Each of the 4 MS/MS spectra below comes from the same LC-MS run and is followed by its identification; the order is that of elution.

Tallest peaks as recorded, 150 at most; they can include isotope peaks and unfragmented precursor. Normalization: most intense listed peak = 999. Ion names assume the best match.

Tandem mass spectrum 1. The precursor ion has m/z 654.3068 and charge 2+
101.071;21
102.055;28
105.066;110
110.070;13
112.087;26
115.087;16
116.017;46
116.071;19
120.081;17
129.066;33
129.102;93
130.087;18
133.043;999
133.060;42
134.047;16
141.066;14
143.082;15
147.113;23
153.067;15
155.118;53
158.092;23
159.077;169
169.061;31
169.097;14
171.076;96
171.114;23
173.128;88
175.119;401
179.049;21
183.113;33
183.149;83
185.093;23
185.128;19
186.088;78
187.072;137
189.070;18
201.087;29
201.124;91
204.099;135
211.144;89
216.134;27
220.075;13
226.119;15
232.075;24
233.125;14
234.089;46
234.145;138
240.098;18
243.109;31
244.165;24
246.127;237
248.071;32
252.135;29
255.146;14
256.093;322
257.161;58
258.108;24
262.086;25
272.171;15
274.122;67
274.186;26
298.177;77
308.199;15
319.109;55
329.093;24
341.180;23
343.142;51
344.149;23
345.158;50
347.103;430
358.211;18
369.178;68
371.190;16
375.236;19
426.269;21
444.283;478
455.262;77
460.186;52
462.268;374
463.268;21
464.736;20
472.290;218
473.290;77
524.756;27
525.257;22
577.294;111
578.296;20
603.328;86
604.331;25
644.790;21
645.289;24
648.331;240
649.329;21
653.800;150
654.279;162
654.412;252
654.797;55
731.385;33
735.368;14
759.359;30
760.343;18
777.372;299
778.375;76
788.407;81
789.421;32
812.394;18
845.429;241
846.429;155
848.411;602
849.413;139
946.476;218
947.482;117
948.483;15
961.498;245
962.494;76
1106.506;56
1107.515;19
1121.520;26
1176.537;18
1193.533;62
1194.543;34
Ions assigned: imm(E) (102.055), imm(R-NH3) (112.087), imm(C(cam)) (133.043), imm(C(cam)) iso1 (134.047), y1-NH3 (158.092), a2 (159.077), b2-H2O (169.061), y1 (175.119), b2 (187.072), y2-NH3 (257.161), y2 (274.186), a3 (319.109), b3-H2O (329.093), internal AC(cam)L (345.158), b3 (347.103), y3-NH3 (358.211), y3 (375.236), b4 (460.186), y4 (462.268), y4 iso1 (463.268), y5 (577.294), y5 iso1 (578.296), precursor-H2O(2+) (645.289), y6 (648.331), y6 iso1 (649.329), y7-H2O (759.359), y7-NH3 (760.343), y7 (777.372), y7 iso1 (778.375), y8 (848.411), y8 iso1 (849.413), y9 (961.498), y9 iso1 (962.494), y10 (1121.520)
Proposed sequence: DAC(cam)LAEADSTVR
Confidence in the match: confident, 99%
Modifications: carbamidomethylation on C3 | Elemental formula: C51H86N16O22S | Calculated mass: 1306.5823 Da | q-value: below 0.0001 | Measured neutral mass: 1306.599 Da | Order taken from the database: D1-A2
Probably co-isolated: ISC(cam)TGGQMPTVR (2+), giving b2 (201.124), y4 (472.290), y5 (603.328), y6 (731.385), y7 (788.407), y8 (845.429), y9 (946.476), y10 (1106.506), y11 (1193.533)

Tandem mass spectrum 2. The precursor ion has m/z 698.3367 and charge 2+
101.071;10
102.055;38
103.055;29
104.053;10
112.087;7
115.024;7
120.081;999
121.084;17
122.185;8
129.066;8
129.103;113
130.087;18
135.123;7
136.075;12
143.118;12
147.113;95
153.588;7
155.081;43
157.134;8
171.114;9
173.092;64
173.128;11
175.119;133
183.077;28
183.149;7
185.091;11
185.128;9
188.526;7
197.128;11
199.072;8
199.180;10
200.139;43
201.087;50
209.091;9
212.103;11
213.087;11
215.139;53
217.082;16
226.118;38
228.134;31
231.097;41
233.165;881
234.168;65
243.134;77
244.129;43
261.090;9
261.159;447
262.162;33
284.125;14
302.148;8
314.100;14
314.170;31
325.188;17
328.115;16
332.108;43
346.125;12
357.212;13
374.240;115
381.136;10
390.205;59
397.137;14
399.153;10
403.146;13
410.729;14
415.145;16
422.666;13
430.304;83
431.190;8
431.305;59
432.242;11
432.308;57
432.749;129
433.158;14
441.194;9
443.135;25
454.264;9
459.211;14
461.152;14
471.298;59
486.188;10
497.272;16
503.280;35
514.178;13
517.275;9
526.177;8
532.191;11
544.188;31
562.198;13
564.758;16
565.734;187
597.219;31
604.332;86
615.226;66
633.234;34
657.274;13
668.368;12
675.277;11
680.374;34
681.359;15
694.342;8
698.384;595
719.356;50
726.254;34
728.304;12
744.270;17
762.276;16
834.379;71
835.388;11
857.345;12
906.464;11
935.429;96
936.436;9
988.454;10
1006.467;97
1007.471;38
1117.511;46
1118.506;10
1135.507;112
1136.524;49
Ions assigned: imm(E) (102.055), imm(F) (120.081), imm(F) iso1 (121.084), y1-H2O (129.103), y1-NH3 (130.087), y1 (147.113), internal AT-H2O (155.081), internal AT (173.092), internal EA-H2O (183.077), internal TD-H2O (199.072), internal LN-CO (200.139), internal EA (201.087), internal TE-H2O (213.087), internal LE-CO (215.139), internal TD (217.082), internal LN (228.134), internal TE (231.097), a2 (233.165), a2 iso1 (234.168), internal LE (243.134), y2-NH3 (244.129), b2 (261.159), b2 iso1 (262.162), internal TDD-H2O (314.100), internal LEA (314.170), internal DTE-H2O (328.115), internal TDD (332.108), internal DTE (346.125), y3-NH3 (357.212), y3 (374.240), b3 (390.205), internal ATDD (403.146), internal TDDT (433.158), y8-H2O(2+) (459.211), internal DDTE (461.152), y4 (503.280), y5 (604.332), y6 (719.356), y7 (834.379), y7 iso1 (835.388), y8 (935.429), y8 iso1 (936.436), y9-H2O (988.454), y9 (1006.467), y9 iso1 (1007.471), b10-H2O (1117.511), b10-H2O iso1 (1118.506), b10 (1135.507)
Proposed sequence: FLEATDDTELNK
Confidence in the match: confident, 99%
Modifications: none | Elemental formula: C60H94N14O24 | Calculated mass: 1394.6565 Da | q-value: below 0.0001 | Measured neutral mass: 1394.659 Da | Order taken from the database: F1-L2

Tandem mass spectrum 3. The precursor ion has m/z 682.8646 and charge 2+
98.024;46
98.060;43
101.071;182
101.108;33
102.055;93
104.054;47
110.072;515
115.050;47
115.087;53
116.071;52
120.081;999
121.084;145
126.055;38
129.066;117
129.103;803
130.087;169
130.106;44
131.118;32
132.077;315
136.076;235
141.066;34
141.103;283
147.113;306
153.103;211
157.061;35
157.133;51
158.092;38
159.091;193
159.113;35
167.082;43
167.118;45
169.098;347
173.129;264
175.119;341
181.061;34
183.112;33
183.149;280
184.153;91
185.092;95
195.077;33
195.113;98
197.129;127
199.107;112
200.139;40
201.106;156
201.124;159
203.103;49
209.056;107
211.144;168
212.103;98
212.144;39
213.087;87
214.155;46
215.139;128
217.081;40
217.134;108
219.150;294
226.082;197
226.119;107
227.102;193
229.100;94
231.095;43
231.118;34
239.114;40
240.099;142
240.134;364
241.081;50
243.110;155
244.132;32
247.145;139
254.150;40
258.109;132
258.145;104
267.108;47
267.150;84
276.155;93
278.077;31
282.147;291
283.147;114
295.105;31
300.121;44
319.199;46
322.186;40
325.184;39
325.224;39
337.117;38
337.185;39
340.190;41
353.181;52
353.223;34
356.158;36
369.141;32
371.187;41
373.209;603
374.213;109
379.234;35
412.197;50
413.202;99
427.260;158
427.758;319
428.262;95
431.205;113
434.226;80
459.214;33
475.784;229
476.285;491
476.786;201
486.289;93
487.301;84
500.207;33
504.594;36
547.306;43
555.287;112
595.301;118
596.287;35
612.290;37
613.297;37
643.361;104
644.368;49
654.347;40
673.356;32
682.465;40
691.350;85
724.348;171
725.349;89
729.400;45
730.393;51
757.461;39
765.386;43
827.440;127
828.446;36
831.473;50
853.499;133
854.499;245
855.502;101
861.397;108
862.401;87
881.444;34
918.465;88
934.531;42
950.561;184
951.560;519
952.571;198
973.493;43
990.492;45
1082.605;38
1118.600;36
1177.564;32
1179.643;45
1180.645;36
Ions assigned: imm(K) (101.108), imm(E) (102.055), imm(F) (120.081), imm(F) iso1 (121.084), y1-H2O (129.103), y1-NH3 (130.087), y1-H2O iso1 (130.106), y1 (147.113), y2-H2O (200.139), y2-NH3 (201.124), a2 (219.150), b2 (247.145), y3 (319.199), y6-NH3(2+) (322.186), y4 (434.226), y5 (547.306), y6-NH3 (643.361), y6-NH3 iso1 (644.368), y8 (918.465), y10 (1118.600)
Proposed sequence: FVTVEELLDTAK
Confidence in the match: confident, 98%
Modifications: none | Elemental formula: C62H101N13O21 | Calculated mass: 1363.7235 Da | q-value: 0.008 | Measured neutral mass: 1363.715 Da | Order taken from the database: F1-V2, T3-V4, E5-L7, T10-A11

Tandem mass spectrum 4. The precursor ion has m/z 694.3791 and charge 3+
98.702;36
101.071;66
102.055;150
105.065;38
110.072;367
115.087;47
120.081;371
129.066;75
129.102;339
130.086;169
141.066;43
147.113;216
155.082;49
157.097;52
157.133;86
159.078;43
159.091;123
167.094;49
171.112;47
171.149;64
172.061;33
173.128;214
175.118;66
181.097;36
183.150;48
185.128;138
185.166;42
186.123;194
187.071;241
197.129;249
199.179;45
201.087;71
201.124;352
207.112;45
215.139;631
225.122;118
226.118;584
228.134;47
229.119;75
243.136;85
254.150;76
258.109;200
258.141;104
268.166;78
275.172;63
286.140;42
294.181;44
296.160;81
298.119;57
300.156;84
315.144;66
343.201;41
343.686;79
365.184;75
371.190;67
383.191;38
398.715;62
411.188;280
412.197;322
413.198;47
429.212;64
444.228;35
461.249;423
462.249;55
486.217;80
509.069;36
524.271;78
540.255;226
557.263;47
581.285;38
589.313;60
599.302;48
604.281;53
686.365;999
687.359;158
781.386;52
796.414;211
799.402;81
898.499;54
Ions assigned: imm(Q) (101.071), a1 (102.055), y1-H2O (129.102), y1-NH3 (130.086), y1 (147.113), imm(W) (159.091), a2 (215.139), b2-H2O (225.122), b2 (243.136), internal GEA (258.109), y2-NH3 (258.141), y2 (275.172), internal DLG (286.140), b3-H2O (296.160), internal IAD (300.156), y5(2+) (343.686), b4-H2O (411.188), internal PQW (412.197), internal PQW iso1 (413.198), y3-NH3 (444.228), y3 (461.249), y3 iso1 (462.249), b5-H2O (524.271), internal PQWQ (540.255), b6-H2O (581.285), y4 (589.313), b6 (599.302), y5 (686.365), b8-H2O (781.386), b8 (799.402), y7 (898.499)
Proposed sequence: EIADLGEALATVVIPQWQK
Confidence in the match: fairly confident, 90%
Modifications: none | Elemental formula: C95H153N23O29 | Calculated mass: 2080.1205 Da | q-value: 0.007 | Measured neutral mass: 2080.115 Da | Order taken from the database: E1-I2, A3-G6, E7-A8, L9-V12, V13-I14

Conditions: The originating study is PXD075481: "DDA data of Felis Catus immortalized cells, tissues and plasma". In terms of species, the sample is from Felis catus. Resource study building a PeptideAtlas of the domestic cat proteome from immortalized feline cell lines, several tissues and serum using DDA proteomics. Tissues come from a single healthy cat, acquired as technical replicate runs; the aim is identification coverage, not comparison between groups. Experimental condition: material: brain tissue; health: healthy. The protein sample was treated with trypsin for digestion. Instrument and fragmentation method: Q Exactive HF, HCD.